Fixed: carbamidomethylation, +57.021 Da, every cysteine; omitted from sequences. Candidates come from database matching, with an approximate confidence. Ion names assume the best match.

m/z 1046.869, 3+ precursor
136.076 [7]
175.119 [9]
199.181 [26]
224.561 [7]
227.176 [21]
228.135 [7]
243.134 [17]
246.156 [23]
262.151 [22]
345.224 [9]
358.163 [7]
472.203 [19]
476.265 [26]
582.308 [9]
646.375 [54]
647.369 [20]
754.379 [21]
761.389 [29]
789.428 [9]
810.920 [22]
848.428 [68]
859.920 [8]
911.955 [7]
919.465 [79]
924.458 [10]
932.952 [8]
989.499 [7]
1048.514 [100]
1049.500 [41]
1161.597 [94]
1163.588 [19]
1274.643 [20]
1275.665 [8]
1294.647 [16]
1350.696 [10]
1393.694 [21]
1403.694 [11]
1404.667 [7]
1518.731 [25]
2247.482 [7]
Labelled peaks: 175.12 y1+ +R, 246.16 y2+ +A, 345.22 y3+ +V, 476.27 y4+ +M, 646.38 y6+ +GI, 761.39 y7+ +D, 848.43 y8+ +S, 919.47 y9+ +A, 1048.51 y10+ +E, 1161.60 y11+ +I, 1403.69 y13+ +EI, 1518.73 y14+ +D, 227.18 b2+ +II, 582.31 b10++, 1294.65 b11+ +M, 754.38 b13++ +VN, 810.92 b14++ +L, 932.95 b16++ +DE, 989.50 b17++ +I, 1404.67 y25-NH3++, 859.92 b15-NH3++, 924.46 b16-NH3++, 199.18 a2+, 228.14 int(NL), 243.13 int(IE), 358.16 int(LDE), 472.20 int(NLDE)
Peptide: IISK[Carbamyl]IENHQGMVNLDEIIEASDGIMVAR
P(correct): 85%
Other candidates: none
Modifications: carbamylation on K4
Monoisotopic mass: 3137.5849 Da
Matched intensity: 79%
Cleavages seen: 17 of 27
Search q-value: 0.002
Protein match: Pyruvate kinase (ANN_01677, A0ABQ8TX45)
Position in protein: 329-356
Organism: Periplaneta americana
Neutral mass: 3137.585 Da

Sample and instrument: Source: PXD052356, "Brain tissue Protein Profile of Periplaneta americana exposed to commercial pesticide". Sample: Periplaneta americana. Digestion protease: trypsin. Spectra from Q Exactive, fragmentation method HCD.